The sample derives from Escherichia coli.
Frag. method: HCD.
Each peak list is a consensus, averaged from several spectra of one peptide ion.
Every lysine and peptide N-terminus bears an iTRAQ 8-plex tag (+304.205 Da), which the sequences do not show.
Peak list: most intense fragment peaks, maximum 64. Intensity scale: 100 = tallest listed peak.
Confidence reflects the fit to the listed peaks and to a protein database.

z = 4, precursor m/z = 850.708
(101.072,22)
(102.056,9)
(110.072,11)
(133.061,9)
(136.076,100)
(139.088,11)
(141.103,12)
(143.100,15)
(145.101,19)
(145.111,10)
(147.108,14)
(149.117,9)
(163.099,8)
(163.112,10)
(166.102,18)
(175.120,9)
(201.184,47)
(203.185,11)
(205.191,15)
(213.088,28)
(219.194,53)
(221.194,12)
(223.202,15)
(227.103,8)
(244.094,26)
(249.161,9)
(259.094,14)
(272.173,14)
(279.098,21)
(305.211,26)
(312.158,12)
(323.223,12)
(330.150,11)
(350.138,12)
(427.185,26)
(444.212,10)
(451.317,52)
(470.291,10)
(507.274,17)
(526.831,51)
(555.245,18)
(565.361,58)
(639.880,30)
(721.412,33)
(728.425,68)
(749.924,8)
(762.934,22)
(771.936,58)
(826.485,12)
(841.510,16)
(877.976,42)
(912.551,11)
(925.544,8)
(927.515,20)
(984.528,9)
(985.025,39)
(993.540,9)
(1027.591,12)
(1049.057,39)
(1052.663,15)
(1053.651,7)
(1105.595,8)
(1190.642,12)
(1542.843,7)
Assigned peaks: {"451.317": "y1", "565.361": "y2", "728.425": "y3", "841.510": "y4", "912.551": "y5", "1190.642": "y7", "507.274": "b2", "470.291": "b3^2+", "1052.663": "b4", "526.831": "b4^2+", "639.880": "b6^2+", "721.412": "b7^2+", "771.936": "b8^2+", "877.976": "b10^2+", "927.515": "b11^2+", "985.025": "b12^2+", "1049.057": "b13^2+", "1105.595": "b14^2+", "762.934": "b8-H2O^2+", "213.088": "int PD", "227.103": "int PE", "244.094": "int N(deam)Q", "279.098": "int YD", "312.158": "int PDV", "350.138": "int YDA", "427.185": "int PDVN(deam)", "555.245": "int PDVN(deam)Q", "101.072": "imm Q", "102.056": "imm E", "136.076": "imm Y", "305.211": "whole tag", "1053.651": "b4 iso1"}
Rank 1: SDKLPEYTPDVN(deam)QLYDALYNK (0.99)
Formula: C133[13C]21H239N34[15N]3O48
Calculated monoisotopic mass: 3398.8014 Da
Matched intensity: 67%
Bond coverage: 16 of 20
Source protein: Glycerophosphodiester phosphodiesterase, periplasmic (glpQ, P09394)
Protein positions: 317-337
Residues the ladder does not order: S1-D2, P5-E6, P9-D10, Y15-D16